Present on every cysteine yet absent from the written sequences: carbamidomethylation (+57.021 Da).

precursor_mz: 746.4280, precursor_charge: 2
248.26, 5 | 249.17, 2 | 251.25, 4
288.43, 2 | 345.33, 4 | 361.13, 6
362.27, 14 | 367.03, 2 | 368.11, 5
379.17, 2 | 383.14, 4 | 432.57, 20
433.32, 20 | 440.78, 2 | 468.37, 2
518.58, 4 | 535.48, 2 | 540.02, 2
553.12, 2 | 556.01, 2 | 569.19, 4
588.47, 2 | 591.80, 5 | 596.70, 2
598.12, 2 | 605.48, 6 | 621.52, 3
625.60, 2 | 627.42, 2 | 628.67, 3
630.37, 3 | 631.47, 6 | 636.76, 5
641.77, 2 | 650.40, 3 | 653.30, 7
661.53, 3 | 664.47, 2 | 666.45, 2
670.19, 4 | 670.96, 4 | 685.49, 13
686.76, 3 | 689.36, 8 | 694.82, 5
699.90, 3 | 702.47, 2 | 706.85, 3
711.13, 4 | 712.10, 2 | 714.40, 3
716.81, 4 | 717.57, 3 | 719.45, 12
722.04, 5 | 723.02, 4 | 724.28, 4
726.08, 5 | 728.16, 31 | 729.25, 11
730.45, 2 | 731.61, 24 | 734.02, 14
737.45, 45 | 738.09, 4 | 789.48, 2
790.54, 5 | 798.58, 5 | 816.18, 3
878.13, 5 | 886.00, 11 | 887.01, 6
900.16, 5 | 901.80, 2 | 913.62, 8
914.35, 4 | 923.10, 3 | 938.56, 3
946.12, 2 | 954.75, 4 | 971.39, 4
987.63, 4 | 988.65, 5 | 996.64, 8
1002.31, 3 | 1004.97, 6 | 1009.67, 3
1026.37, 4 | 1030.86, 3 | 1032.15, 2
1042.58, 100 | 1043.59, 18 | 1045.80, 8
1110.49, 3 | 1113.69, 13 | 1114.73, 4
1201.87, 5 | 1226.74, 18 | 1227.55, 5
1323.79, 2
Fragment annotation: 588.47: y5, 685.49: y6, 798.58: y7, 1042.58: y9, 1113.69: y10, 1226.74: y11, 379.17: b3, 248.26: b2-18, 361.13: b3-18, 362.27: b3-17, 433.32: b4-17, 789.48: b7-18, 790.54: b7-17, 737.45: precursor-18^2, 1043.59: y9 M+1, 1114.73: y10 M+1, 1227.55: y11 M+1
Peptide matches: {"QHLAPFLPNSVLR": "99%"}
Chemical formula: C69H110N20O17
Precursor mass error: +3.8 ppm
Intensity explained: 41%
Bond coverage: 6 of 12
Protein's organism: Trypanosoma brucei
Precursor neutral mass: 1490.841 Da
Order taken from the database: Q1-H2, P5-F6, N9-R13

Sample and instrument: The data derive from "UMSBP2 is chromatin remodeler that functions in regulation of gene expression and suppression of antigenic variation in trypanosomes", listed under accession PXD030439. Sample species: Trypanosoma brucei. Sample conditions: material: cell lysate; treatment: affinity pull-down with TbUMSBP2 bait; extract: high-salt eluate, SDS-PAGE gel band, tryptic digest. The digesting enzyme was trypsin. The instrument was LTQ Orbitrap, and the fragmentation method was CID. Fragment masses are of low resolution, good to about 0.5 m/z.